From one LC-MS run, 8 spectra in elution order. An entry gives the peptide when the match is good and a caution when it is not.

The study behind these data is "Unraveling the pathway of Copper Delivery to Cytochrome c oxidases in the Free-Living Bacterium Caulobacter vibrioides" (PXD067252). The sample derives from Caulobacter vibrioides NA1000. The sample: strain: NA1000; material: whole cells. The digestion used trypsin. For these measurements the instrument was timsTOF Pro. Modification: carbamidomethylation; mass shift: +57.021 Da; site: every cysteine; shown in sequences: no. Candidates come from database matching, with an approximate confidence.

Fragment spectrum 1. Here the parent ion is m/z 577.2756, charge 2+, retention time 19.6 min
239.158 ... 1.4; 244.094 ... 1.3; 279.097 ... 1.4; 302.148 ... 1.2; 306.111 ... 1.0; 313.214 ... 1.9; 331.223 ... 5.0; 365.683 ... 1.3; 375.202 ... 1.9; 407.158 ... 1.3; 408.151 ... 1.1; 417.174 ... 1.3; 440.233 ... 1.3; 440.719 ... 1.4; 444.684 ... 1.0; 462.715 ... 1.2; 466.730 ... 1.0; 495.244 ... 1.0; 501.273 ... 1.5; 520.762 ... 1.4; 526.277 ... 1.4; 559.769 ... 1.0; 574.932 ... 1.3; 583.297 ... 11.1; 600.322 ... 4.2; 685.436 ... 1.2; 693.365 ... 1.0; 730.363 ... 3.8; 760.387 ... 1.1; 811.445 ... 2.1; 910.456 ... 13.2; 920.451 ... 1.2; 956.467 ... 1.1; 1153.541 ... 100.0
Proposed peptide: AGDYFGPDRR 0.90
Mods: none; Elemental formula: C50H72N16O16
Assigned peaks:
244.094	b3
331.223	y2
365.683	y6-NH3 2+
407.158	b4
526.277	y4-NH3
583.297	y5-NH3
600.322	y5
730.363	y6-NH3
910.456	y7
1153.541	p

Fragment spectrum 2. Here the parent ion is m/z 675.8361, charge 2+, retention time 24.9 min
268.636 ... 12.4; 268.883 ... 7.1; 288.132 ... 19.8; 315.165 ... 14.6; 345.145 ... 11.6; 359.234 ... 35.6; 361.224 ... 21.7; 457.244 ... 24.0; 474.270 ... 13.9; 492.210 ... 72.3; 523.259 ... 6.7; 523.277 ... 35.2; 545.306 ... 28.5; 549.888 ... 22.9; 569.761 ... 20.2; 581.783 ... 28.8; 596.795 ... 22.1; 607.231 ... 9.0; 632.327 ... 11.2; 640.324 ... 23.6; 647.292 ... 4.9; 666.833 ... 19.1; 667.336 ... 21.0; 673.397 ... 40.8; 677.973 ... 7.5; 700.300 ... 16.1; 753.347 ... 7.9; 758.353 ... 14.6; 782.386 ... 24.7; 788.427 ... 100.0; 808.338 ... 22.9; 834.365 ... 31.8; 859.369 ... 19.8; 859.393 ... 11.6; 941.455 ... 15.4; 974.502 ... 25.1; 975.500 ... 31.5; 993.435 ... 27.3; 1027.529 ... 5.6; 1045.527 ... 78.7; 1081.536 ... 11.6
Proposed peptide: ASFADADKADALR 0.99
Mods: none; Elemental formula: C57H91N17O21
Assigned peaks:
288.132	b3-H2O
315.165	internal ADK
359.234	y3
457.244	y4-NH3
474.270	y4
492.210	b5
523.259	y10 2+
545.306	y5
596.795	y11 2+
640.324	y12 2+
666.833	p-H2O 2+
667.336	p-NH3 2+
673.397	y6
788.427	y7
859.393	b9-H2O
974.502	y9
1027.529	y10-H2O
1045.527	y10

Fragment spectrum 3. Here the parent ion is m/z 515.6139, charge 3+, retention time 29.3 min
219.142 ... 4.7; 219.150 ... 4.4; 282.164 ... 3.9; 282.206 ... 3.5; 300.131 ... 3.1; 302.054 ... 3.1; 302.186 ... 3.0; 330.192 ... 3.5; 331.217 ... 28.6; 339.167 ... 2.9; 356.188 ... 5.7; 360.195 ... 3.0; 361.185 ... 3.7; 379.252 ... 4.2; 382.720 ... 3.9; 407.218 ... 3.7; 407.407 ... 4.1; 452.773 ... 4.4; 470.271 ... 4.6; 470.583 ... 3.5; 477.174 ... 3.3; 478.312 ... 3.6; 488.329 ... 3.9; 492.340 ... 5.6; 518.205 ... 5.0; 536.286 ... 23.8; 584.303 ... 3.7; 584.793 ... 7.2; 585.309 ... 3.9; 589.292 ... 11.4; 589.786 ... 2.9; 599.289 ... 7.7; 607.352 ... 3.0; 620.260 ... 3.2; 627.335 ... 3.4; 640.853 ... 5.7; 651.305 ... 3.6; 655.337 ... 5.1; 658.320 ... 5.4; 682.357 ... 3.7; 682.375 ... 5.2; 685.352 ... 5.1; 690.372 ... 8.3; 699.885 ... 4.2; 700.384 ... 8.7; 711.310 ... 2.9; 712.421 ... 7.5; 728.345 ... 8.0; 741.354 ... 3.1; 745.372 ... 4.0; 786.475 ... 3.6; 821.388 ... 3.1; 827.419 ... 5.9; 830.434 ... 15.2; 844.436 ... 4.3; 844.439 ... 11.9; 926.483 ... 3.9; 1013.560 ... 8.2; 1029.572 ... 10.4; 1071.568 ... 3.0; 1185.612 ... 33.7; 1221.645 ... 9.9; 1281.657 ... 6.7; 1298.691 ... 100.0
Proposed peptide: FVLNGAVVQNGDRR 0.90
Mods: none; Elemental formula: C66H109N23O20
Assigned peaks:
219.150	a2
300.131	internal QNG
331.217	y2
536.286	y10 2+
584.303	y11-H2O 2+
584.793	y11-NH3 2+
585.309	b6-NH3
640.853	y12-H2O 2+
690.372	y13-H2O 2+
728.345	y6-NH3
745.372	y6
827.419	y7-NH3
844.439	y7
926.483	y8-NH3
1071.568	y10
1185.612	y11
1281.657	y12-NH3
1298.691	y12

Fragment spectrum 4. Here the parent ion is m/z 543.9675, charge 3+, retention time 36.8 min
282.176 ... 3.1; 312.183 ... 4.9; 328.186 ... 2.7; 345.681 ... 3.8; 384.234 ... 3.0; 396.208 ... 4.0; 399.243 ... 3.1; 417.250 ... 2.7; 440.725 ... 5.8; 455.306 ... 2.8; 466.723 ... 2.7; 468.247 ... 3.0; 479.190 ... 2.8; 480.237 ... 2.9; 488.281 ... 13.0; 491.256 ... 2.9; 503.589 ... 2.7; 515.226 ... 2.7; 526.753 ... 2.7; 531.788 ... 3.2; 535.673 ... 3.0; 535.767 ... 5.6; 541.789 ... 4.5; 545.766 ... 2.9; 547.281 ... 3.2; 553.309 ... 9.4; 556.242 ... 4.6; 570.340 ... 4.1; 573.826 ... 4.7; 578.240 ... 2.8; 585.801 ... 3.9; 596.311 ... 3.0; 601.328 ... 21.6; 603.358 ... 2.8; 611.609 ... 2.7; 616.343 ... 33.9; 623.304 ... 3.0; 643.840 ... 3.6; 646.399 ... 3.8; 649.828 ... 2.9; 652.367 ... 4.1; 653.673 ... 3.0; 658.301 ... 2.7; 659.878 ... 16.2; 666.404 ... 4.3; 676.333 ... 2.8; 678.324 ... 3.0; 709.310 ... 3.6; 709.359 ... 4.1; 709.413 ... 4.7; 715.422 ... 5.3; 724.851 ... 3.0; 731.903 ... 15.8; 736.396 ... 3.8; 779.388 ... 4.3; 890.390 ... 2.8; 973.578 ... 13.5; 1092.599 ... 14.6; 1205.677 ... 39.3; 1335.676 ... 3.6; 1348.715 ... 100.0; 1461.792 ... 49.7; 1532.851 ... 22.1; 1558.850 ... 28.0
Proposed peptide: APIFGGDFVRPGLQR 0.90
Mods: none; Elemental formula: C75H116N22O19
Assigned peaks:
282.176	b3
553.309	y5-NH3
570.340	y5
601.328	y11 2+
709.413	y6-NH3
1348.715	y12
1461.792	y13
1558.850	y14

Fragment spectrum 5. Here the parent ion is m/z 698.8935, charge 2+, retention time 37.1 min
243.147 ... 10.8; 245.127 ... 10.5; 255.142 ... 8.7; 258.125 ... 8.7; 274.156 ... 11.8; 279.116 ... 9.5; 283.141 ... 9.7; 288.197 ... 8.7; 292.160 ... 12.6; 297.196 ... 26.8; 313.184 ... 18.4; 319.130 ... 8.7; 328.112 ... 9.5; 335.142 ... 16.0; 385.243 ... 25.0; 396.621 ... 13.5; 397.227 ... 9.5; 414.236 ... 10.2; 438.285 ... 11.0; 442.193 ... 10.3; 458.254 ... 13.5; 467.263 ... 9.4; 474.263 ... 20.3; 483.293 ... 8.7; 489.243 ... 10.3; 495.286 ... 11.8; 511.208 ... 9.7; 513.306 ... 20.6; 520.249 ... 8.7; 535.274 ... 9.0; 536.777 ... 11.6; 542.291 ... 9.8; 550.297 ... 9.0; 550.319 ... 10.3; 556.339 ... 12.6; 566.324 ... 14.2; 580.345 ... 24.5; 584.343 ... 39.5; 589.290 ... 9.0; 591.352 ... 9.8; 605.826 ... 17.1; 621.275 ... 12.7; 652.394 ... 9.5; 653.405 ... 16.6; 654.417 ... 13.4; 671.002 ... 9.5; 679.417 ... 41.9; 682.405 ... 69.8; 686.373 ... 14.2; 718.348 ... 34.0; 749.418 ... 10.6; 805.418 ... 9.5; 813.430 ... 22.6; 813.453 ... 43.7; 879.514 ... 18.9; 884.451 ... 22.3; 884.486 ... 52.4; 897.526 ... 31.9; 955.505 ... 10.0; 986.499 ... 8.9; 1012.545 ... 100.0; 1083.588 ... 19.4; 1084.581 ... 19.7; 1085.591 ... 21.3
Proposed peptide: VTLAGAALPEADIR 0.90
Mods: none; Elemental formula: C61H105N17O20
Assigned peaks:
385.243	b4
474.263	y4
495.286	b6-H2O
513.306	b6
542.291	y11 2+
566.324	b7-H2O
584.343	b7
679.417	b8-H2O
813.453	y7
884.486	y8
955.505	y9
1012.545	y10
1083.588	y11

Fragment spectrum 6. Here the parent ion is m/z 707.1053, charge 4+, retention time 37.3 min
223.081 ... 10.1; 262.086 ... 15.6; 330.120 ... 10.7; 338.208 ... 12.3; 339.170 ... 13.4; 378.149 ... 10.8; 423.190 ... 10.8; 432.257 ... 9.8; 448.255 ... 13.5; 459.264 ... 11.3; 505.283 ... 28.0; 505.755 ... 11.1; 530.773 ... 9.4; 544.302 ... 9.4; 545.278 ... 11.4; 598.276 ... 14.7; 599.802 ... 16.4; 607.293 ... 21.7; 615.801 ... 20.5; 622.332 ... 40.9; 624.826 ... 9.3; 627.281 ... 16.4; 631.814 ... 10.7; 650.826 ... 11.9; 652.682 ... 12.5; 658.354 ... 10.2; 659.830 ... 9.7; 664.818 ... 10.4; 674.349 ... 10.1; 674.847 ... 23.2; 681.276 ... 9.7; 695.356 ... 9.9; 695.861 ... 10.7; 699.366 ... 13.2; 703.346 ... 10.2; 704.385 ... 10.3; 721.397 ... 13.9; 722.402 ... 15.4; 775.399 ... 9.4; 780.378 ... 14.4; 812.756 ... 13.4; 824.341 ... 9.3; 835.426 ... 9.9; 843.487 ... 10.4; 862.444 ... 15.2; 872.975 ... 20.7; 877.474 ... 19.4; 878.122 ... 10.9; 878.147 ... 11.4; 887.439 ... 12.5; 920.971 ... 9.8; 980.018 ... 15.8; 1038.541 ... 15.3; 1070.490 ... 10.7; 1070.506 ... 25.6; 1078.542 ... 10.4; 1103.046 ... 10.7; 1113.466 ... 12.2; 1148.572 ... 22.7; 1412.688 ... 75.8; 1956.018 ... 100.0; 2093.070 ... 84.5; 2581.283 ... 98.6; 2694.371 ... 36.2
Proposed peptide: MLM(ox)NNLHPDVAERPEELVVYGGIGR 0.60; else M(ox)LMNNLHPDVAERPEELVVYGGIGR 0.30
Too few site-determining ions to place the modification firmly.
Assigned peaks, taking the likeliest candidate:
459.264	y5
622.332	y6
652.682	y18 3+
674.349	y24 4+
704.385	y7-NH3
721.397	y7
920.971	y17-H2O 2+
1038.541	y19-NH3 2+
1956.018	y18
2093.070	y19
2581.283	y23
2694.371	y24

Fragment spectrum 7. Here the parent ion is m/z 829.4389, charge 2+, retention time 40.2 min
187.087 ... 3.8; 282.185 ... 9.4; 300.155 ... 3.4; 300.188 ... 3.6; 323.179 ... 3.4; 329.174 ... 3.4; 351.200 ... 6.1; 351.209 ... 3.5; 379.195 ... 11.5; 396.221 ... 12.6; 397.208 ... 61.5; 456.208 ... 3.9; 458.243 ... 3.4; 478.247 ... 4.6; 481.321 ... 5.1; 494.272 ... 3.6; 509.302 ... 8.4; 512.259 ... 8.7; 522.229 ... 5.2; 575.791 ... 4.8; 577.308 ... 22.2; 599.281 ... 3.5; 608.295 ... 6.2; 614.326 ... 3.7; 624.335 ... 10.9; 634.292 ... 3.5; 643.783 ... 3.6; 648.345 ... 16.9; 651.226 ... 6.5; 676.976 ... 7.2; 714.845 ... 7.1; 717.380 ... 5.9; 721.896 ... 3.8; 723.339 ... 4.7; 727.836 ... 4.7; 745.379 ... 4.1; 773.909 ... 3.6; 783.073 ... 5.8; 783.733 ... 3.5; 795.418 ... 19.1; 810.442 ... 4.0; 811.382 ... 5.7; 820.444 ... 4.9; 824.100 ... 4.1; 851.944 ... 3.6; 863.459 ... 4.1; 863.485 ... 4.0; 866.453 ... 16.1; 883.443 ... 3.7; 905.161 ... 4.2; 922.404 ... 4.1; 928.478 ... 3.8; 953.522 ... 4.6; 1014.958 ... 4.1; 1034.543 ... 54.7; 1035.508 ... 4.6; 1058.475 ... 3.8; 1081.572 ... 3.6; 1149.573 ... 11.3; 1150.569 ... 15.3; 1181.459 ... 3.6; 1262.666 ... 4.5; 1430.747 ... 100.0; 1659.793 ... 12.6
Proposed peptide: LNPALDPAAFAPAYAR 0.99
Mods: none; Elemental formula: C77H116N20O21
Assigned peaks:
300.155	internal ALD
379.195	b4-NH3
396.221	b4
397.208	internal PALD
458.243	internal PAAFA
509.302	b5
577.308	y5
624.335	b6
648.345	y6
795.418	y7
820.444	p-H2O 2+
863.459	b9
866.453	y8
1034.543	y10
1081.572	b11
1149.573	y11
1150.569	y11 13C
1262.666	y12
1430.747	y14

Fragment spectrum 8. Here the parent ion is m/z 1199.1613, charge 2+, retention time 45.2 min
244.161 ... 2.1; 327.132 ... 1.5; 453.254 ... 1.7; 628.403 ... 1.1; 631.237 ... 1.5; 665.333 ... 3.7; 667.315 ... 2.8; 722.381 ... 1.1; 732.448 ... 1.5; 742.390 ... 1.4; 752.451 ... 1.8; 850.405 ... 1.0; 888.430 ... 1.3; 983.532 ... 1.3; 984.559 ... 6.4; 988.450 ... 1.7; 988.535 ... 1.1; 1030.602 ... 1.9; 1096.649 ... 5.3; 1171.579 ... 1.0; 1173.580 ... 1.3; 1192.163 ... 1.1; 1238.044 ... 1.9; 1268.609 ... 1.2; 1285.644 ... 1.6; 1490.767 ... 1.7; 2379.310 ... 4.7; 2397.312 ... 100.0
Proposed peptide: QPIPNDPGNALALLPGSNLSLAPK 0.60; else anything else 0.40
Assigned peaks:
628.403	y6
665.333	b6
983.532	y10
1096.649	y11
1171.579	b12-NH3
2397.312	p